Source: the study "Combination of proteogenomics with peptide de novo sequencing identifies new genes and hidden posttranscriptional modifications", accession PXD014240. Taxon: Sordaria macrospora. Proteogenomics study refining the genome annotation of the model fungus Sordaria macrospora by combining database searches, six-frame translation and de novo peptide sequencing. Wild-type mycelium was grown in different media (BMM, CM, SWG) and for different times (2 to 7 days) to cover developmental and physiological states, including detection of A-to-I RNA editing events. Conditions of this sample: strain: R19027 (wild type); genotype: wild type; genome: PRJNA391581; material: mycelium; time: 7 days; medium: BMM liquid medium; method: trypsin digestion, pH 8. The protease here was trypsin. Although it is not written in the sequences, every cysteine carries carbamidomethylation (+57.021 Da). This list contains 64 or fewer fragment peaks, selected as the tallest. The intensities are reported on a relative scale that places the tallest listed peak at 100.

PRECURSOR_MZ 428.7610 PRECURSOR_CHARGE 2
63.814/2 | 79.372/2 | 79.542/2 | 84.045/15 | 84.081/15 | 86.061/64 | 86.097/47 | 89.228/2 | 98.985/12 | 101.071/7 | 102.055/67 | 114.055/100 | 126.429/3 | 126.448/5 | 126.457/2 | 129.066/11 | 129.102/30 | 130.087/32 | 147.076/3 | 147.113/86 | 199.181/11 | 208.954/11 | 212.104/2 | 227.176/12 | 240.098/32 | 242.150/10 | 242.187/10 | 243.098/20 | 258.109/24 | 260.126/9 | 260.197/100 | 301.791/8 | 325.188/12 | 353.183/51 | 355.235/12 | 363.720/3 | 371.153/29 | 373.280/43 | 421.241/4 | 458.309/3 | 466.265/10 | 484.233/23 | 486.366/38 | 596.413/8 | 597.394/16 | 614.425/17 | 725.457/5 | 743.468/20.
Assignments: y2 = 260.197 | b1 = 114.055 | y1 = 147.113 | imm E = 102.055 | a1 = 86.061 | imm L/I = 86.097 | y3 = 373.280 | y4 = 486.366 | y1-NH3 = 130.087 | internal EQ-H2O = 240.098 | y1-H2O = 129.102 | b3 = 371.153 | internal EQ = 258.109 | b2 = 243.098 | y6 = 743.468 | y5 = 614.425 | y5-NH3 = 597.394 | imm E-H2O = 84.045 | imm K-NH3 = 84.081 | internal LI = 227.176 | internal QLI = 355.235 | internal LI-CO = 199.181 | internal QL = 242.150 | y2-H2O = 242.187 | imm Q = 101.071 | y6-H2O = 725.457 | y6-NH3 2+ = 363.720
Suggested sequence: (+42.01)-AEQLILK [0.99]
Calculated mass: 855.5066 Da | Precursor error: +1.0 ppm | Explained intensity: 82% | Backbone bonds with an ion: 6 of 6 | Source protein: Guanine nucleotide-binding protein subunit beta-like protein (SMACR_07639, A0A8S9A073) | Location: 2-8 | Taxon: Sordaria macrospora | Measured neutral mass: 855.507 Da